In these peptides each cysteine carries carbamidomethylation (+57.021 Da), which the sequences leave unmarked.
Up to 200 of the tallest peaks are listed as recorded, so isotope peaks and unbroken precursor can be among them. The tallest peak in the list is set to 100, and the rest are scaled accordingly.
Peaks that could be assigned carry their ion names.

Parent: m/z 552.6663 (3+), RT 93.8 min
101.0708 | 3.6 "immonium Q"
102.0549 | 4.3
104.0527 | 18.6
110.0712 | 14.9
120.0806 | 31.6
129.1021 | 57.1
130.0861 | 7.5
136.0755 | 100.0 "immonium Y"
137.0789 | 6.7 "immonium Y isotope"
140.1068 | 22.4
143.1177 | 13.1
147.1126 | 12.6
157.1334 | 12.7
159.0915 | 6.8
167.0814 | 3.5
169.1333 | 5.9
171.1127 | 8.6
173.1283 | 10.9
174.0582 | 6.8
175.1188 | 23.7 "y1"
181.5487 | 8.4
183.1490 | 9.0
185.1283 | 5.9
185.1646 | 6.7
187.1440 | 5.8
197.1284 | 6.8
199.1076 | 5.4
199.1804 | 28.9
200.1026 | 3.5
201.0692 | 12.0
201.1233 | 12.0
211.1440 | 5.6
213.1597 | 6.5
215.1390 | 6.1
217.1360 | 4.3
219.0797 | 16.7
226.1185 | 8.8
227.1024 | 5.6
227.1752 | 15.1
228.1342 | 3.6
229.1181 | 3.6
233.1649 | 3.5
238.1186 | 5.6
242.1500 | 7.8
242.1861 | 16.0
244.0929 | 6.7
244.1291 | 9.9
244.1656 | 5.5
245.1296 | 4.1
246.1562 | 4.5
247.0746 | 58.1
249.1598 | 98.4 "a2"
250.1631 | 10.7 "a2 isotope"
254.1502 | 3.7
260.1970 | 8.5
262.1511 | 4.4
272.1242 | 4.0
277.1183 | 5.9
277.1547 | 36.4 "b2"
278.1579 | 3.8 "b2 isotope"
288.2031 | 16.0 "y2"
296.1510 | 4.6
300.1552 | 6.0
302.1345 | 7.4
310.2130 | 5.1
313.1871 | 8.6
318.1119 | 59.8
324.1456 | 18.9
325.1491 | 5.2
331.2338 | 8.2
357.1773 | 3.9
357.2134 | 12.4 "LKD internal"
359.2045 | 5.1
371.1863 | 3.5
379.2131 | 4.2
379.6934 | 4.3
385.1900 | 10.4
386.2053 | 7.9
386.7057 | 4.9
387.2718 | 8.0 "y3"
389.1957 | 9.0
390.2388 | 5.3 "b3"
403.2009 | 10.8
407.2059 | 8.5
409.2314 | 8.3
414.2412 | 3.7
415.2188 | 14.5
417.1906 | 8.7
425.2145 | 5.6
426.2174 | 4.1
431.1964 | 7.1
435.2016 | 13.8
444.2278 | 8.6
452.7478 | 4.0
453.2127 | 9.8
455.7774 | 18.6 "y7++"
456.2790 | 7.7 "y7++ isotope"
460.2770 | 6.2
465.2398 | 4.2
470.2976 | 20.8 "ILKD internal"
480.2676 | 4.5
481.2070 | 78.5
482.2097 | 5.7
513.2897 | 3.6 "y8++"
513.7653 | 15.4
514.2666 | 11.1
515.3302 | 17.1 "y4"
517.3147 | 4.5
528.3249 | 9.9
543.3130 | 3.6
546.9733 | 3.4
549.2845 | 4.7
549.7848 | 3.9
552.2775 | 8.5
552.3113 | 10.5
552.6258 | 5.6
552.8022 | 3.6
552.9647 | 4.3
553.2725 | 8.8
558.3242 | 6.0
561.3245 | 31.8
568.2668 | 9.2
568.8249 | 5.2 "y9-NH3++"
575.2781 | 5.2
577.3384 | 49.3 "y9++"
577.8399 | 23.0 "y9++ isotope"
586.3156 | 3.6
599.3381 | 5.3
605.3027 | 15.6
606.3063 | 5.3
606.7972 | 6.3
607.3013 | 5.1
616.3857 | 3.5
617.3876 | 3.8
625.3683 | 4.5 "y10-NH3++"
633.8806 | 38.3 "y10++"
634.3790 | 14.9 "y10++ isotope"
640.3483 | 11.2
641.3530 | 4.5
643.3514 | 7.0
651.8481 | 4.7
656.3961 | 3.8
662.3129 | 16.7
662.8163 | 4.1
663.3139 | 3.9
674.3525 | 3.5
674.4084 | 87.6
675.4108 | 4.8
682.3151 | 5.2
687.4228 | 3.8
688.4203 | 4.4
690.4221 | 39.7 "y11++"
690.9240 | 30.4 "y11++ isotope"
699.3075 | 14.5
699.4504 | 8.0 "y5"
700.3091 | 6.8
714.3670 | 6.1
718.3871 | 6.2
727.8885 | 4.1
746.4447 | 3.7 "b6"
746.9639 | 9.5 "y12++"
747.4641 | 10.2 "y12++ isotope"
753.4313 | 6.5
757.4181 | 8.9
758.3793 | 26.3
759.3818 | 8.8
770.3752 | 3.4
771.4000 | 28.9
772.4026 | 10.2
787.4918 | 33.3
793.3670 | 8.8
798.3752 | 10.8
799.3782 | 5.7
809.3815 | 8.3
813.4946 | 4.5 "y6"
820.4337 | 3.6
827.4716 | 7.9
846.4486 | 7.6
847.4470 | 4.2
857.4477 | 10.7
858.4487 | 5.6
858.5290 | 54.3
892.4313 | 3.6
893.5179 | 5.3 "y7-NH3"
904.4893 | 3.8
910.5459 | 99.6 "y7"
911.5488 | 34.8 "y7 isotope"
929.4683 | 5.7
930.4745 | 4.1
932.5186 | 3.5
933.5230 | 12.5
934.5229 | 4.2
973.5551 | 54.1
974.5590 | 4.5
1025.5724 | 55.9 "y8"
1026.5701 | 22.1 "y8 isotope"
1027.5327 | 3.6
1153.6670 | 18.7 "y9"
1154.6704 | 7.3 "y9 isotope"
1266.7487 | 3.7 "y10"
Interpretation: YLILKDPNK(+56.03)QVIR
Reliability: 90%
Theoretical neutral mass: 1654.9770 Da | Precursor error: +0.0 ppm | Explained intensity: 34% | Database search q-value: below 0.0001 | From protein: Eukaryotic translation initiation factor 3 subunit D (EIF3D, O15371) | Organism: Homo sapiens | Observed mass: 1654.977 Da | Residues whose order the peaks leave open: none

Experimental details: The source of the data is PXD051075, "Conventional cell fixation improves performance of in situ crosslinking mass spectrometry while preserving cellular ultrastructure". The study covers Escherichia coli and Homo sapiens. The proteins underwent trypsin digestion. Setup: Orbitrap Eclipse, HCD.